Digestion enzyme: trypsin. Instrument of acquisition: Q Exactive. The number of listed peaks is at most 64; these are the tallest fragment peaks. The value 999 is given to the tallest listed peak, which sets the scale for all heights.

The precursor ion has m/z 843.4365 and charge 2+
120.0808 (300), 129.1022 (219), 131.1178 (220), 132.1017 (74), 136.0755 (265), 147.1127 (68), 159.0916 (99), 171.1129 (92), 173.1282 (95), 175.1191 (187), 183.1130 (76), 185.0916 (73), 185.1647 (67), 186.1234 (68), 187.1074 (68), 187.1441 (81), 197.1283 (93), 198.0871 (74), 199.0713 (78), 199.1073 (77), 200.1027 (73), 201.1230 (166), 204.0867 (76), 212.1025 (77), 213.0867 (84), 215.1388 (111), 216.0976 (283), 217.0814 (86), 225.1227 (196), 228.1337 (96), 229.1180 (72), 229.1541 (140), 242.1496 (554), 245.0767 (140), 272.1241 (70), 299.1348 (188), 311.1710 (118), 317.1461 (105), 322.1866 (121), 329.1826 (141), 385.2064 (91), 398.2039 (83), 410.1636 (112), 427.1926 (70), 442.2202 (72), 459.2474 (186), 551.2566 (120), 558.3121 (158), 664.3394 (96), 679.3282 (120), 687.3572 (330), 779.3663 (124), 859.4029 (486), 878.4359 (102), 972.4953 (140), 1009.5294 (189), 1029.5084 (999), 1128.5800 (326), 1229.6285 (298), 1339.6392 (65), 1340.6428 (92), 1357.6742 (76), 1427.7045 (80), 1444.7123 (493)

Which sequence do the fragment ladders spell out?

For precursor m/z 843.4365 and charge 2+: neutral mass 1684.858 Da.

y-ion ladder, read starting at the C-terminus, from H2O plus a proton (19.018):
y1 175.1191: +156.1013 = R
y2 322.1866: +147.0675 = F
y3 459.2474: +137.0608 = H
y4 558.3121: +99.0647 = V
y5 687.3572: +129.0451 = E
y7 859.4029: +172.0457 = a gap that fits D + G (order open)
y8 972.4953: +113.0924 = L/I
y9 1029.5084: +57.0131 = G
y10 1128.5800: +99.0716 = V
y11 1229.6285: +101.0485 = T
y12 1357.6742: +128.0457 = Q
y13 1444.7123: +87.0381 = S
The whole peptide (MH+) lies 241.15 above the last y ion, matching a gap that fits L/I + Q (order open)

The b series goes from the N-terminus, and its starting value is a proton (1.007):
b2 242.1496: +241.1423 = a gap that fits L/I + Q (order open)
b3 329.1826: +87.0330 = S

These singly charged ions give only part of the sequence: (241.1423 Da)SQTVGL(172.0457 Da)EVHFR. L is written for L/I.

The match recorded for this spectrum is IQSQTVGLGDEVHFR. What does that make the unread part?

241.1423: IQ, 241.143 by calculation
172.0457: GD, 172.048 by calculation
The whole peptide comes to 1684.853 Da, against 1684.858 measured.

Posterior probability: 0.99
Fragment ions: 120.0808 = immonium F, 171.1129 = internal GL, 173.1282 = internal TV-CO, 175.1191 = y1, 183.1130 = internal TV-H2O, 198.0871 = internal QS-H2O, 201.1230 = internal TV, 216.0976 = internal QS, 217.0814 = internal DE-CO, 225.1227 = b2-NH3, 228.1337 = internal GLG, 229.1180 = internal EV, 242.1496 = b2, 245.0767 = internal DE, 299.1348 = internal SQT-H2O, 311.1710 = b3-H2O, 317.1461 = internal SQT, 322.1866 = y2, 329.1826 = b3, 442.2202 = y3-NH3, 459.2474 = y3, 558.3121 = y4, 687.3572 = y5, 859.4029 = y7, 972.4953 = y8, 1029.5084 = y9, 1128.5800 = y10, 1229.6285 = y11, 1340.6428 = y12-NH3, 1357.6742 = y12, 1427.7045 = y13-NH3, 1444.7123 = y13